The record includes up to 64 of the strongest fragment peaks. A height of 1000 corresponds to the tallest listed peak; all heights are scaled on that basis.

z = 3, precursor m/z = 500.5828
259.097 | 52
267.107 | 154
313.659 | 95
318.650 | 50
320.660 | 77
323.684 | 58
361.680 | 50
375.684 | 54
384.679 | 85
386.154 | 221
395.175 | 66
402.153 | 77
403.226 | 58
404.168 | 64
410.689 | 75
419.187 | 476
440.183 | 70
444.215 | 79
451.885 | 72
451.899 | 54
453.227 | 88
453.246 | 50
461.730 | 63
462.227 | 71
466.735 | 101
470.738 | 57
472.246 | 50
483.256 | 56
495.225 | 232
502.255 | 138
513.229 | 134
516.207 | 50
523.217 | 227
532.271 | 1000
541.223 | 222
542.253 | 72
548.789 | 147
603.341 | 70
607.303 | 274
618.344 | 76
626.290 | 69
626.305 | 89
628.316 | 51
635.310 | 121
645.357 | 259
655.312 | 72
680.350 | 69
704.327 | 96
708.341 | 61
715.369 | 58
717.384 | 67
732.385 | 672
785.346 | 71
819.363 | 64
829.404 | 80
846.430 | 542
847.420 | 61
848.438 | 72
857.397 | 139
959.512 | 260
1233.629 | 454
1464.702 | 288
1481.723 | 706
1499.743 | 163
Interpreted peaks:
| m/z | ion |
|---|---|
| 419.187 | y3 |
| 532.271 | y4 |
| 645.357 | y5 |
| 732.385 | y6 |
| 846.430 | y7 |
| 959.512 | y8 |
| 548.789 | y9^2 |
| 1233.629 | y10 |
| 267.107 | b2 |
| 404.168 | b3 |
| 541.223 | b4 |
| 384.679 | b6^2 |
| 829.404 | y7-NH3 |
| 386.154 | b3-H2O |
| 523.217 | b4-H2O |
| 318.650 | b5-H2O^2 |
| 513.229 | a4 |
Assignment: EHHHLNSLIDRE, 99%
Mods: none
Precursor mass error: -0.7 ppm
Backbone bonds with an ion: 8 of 11
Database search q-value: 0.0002
From protein: Metal-dependent hydrolase (CCNA_01406, A0A0H3C6G1)
Location: 90-101
Specificity: one end was not made by the enzyme
Order not shown by the fragments: E1-H2, D10-E12

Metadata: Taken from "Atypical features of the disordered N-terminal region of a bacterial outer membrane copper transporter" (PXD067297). Sample organism: Caulobacter vibrioides NA1000. Enzyme used for proteolysis: trypsin. The mass spectrometer used for acquisition was timsTOF Pro.